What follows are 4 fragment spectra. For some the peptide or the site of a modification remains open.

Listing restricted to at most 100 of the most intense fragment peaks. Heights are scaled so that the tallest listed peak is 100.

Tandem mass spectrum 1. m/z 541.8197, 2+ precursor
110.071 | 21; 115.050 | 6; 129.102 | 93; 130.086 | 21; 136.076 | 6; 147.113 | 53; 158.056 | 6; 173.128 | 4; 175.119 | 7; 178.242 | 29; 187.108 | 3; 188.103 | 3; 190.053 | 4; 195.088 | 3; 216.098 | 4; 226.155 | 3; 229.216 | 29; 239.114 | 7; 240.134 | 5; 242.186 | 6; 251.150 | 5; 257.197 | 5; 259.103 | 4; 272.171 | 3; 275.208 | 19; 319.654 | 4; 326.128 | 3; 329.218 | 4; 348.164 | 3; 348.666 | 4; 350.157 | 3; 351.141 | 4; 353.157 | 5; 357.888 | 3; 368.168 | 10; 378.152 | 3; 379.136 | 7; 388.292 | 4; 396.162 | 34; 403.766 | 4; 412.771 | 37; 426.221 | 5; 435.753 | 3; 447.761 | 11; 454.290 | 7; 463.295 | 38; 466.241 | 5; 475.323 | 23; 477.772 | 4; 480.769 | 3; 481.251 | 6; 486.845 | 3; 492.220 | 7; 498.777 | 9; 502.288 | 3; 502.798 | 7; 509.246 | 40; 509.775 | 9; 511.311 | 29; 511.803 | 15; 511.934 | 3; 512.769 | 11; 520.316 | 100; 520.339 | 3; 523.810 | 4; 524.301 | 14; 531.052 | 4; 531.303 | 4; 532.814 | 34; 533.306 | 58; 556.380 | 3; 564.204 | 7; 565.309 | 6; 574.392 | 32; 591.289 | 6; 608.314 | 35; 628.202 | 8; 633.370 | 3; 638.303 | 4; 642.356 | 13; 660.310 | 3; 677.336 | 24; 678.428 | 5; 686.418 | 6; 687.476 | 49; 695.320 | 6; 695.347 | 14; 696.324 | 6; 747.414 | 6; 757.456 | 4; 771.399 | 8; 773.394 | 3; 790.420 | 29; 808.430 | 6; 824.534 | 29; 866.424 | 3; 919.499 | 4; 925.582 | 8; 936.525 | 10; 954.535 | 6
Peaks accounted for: y1+ +K at 147.11; y2+ +K at 275.21; y3+ +L at 388.29; y4+ +S at 475.32; y5+ +V at 574.39; y6+ +L at 687.48; y7+ +H at 824.53; y7++ at 412.77; y8+ +T at 925.58; y8++ at 463.30; b1+ +[Carbamyl]-N at 158.06; b2+ +T at 259.10; b3+ +H at 396.16; b4+ +L at 509.25; b5+ +V at 608.31; b6+ +S at 695.35; b7+ +L at 808.43; b8+ +K at 936.53; y1-H2O+ at 129.10; y1-NH3+ at 130.09; y2-H2O+ at 257.20; y5-H2O+ at 556.38; y7-H2O++ at 403.77; y8-H2O++ at 454.29; b3-H2O+ at 378.15; b3-NH3+ at 379.14; b4-NH3+ at 492.22; b5-NH3+ at 591.29; b6-H2O+ at 677.34; b7-H2O+ at 790.42; b8-NH3+ at 919.50; a3+ at 368.17; a4+ at 481.25; precursor-H2O++ at 532.81; precursor-NH3++ at 533.31; VS internal at 187.11; TH internal at 239.11; LK internal at 242.19; HL internal at 251.15; SLK internal at 329.22; imm(H) at 110.07
Sequences that fit:
  [Carbamyl]-NTHLVSLKK	80%
  something else	20%

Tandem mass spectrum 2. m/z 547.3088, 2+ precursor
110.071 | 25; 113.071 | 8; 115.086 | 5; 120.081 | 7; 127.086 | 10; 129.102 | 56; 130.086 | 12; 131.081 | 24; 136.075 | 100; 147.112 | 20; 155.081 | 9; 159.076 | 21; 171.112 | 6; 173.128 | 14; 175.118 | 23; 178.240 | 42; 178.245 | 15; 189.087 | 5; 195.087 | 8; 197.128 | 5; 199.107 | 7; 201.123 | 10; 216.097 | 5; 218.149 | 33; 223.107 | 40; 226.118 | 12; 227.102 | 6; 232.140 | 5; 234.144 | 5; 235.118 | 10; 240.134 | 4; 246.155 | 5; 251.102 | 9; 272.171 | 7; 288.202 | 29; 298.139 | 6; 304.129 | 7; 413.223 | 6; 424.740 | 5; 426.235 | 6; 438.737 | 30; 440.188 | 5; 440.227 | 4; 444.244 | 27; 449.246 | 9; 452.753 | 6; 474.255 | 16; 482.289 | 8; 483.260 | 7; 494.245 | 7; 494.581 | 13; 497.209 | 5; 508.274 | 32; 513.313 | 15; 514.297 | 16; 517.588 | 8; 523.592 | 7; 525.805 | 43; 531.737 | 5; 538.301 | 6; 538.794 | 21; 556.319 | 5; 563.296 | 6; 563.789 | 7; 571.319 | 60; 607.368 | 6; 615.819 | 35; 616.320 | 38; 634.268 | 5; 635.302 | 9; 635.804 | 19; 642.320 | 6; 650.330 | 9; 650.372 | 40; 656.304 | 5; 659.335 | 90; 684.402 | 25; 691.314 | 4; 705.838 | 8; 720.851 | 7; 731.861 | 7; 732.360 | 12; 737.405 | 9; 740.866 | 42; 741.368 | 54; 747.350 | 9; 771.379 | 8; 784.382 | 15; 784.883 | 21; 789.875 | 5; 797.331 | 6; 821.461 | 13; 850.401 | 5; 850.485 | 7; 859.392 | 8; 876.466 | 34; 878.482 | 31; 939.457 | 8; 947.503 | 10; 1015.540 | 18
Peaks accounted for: y1+ +K at 147.11; y2+ +A at 218.15; y4+ +PE at 444.24; y6+ +RH at 737.41; y7+ +L at 850.49; y8++ +L at 482.29; b4+ at 513.31; b5+ +H at 650.37; b7+ +PE at 876.47; b7++ at 438.74; b8+ +A at 947.50; b8++ at 474.26; y1-H2O+ at 129.10; y1-NH3+ at 130.09; y2-NH3+ at 201.12; y4-H2O+ at 426.24; y5-H2O+ at 563.30; b2-H2O+ at 226.12; precursor-H2O++ at 538.30; precursor-NH3++ at 538.79; PEA internal at 298.14; imm(H) at 110.07
Sequences that fit:
  [Carbamyl]-SLLRHPEAK	90%
Modified residues: carbamylation on the N-terminus
Matched intensity: 25%
Bonds covered: 7 of 8
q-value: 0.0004

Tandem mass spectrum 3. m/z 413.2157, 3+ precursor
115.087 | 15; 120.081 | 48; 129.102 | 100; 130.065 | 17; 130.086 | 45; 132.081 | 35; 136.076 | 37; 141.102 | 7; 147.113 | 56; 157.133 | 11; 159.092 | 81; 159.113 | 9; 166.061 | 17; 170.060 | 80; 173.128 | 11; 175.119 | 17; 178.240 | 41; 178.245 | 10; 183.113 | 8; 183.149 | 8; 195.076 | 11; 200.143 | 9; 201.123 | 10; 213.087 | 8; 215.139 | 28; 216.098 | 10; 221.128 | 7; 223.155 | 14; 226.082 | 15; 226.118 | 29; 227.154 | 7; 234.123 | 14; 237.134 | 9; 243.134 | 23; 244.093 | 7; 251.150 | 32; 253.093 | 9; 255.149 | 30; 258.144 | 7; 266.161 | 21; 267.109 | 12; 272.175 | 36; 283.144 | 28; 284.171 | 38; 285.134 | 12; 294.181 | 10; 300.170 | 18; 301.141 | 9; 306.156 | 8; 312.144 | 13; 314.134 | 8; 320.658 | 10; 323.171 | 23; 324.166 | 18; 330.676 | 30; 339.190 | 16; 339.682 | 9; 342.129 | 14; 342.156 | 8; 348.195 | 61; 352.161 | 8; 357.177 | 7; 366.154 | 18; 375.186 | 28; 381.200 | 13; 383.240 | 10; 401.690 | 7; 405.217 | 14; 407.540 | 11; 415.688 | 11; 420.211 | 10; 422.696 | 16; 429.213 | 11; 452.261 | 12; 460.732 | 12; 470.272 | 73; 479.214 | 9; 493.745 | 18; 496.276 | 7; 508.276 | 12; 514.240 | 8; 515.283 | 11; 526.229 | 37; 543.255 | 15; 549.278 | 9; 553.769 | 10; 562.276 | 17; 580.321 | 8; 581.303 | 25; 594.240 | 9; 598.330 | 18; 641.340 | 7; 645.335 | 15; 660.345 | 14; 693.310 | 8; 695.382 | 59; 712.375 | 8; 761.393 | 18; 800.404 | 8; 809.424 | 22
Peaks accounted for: y1+ +K at 147.11; y2+ +H at 284.17; y3+ +V at 383.24; y4+ +S at 470.27; y5+ +Q at 598.33; y6+ +P at 695.38; y6++ at 348.20; y7+ +N at 809.42; y7++ at 405.22; b2+ +WL at 300.17; b3+ +E at 429.21; b4+ +N at 543.26; y1-H2O+ at 129.10; y1-NH3+ at 130.09; y2-H2O+ at 266.16; y4-H2O+ at 452.26; y5-H2O+ at 580.32; y5-NH3+ at 581.30; y6-H2O++ at 339.19; y6-NH3++ at 339.68; y8-H2O++ at 460.73; b4-NH3+ at 526.23; a2+ at 272.18; precursor-NH3+++ at 407.54; SVH-H2O internal at 306.16; SVH internal at 324.17; LEN internal at 357.18; PQSVH internal at 549.28; imm(W) at 159.09
Sequences that fit:
  WLENPQSVHK	99%
Modified residues: none
Matched intensity: 43%
Bonds covered: 8 of 9
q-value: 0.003

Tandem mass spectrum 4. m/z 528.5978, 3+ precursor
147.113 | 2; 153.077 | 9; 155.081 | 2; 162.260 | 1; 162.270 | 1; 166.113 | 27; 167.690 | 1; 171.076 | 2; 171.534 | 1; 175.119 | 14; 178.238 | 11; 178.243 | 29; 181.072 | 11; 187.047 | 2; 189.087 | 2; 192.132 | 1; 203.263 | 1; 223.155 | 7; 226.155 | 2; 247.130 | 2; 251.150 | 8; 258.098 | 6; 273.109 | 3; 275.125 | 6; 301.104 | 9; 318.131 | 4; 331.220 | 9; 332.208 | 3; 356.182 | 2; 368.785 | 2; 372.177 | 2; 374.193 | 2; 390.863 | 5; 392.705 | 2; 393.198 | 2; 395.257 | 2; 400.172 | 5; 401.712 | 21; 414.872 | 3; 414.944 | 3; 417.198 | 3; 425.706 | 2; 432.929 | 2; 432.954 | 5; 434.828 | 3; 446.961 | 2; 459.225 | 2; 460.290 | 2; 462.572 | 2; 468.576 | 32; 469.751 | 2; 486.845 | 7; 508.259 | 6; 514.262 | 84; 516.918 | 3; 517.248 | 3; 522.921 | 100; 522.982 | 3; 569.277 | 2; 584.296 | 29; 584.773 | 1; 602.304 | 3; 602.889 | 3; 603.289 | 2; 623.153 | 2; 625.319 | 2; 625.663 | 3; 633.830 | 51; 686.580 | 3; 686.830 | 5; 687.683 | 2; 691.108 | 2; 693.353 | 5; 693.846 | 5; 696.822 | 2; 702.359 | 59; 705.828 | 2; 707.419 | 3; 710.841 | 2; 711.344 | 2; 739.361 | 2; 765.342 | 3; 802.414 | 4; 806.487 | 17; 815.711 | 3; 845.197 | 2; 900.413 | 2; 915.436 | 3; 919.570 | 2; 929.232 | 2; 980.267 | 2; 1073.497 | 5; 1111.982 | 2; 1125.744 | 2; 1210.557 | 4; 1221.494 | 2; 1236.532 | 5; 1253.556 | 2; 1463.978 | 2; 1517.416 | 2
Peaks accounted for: y1+ +R at 175.12; y2+ +R at 331.22; y2++ at 166.11; y6+ at 802.41; y6++ at 401.71; y7++ +D at 459.23; y9++ +LH at 584.30; y10++ +V at 633.83; y11++ +H at 702.36; y11+++ at 468.58; b1+ +[Carbamyl]-H at 181.07; b2+ +H at 318.13; b3+ +V at 417.20; b10+ at 1253.56; y6-H2O++ at 392.71; y6-NH3++ at 393.20; y7-NH3+ at 900.41; y10-NH3++ at 625.32; y11-H2O++ at 693.35; y11-NH3++ at 693.85; b10-NH3+ at 1236.53; b11-NH3++ at 696.82; a1+ at 153.08; precursor-NH3+++ at 522.92; LH-CO internal at 223.16; LH internal at 251.15
Sequences that fit:
  [Carbamyl]-HHVLHDQEVDRR	85%
  something else	15%
Modified residues: carbamylation on the N-terminus
Matched intensity: 56%
Bonds covered: 7 of 11
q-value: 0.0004

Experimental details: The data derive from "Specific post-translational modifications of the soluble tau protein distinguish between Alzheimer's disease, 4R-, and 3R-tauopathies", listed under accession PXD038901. Organism: Homo sapiens. Peptides were generated by digestion with trypsin. Mass spectrometer Orbitrap Fusion Lumos, fragmentation HCD.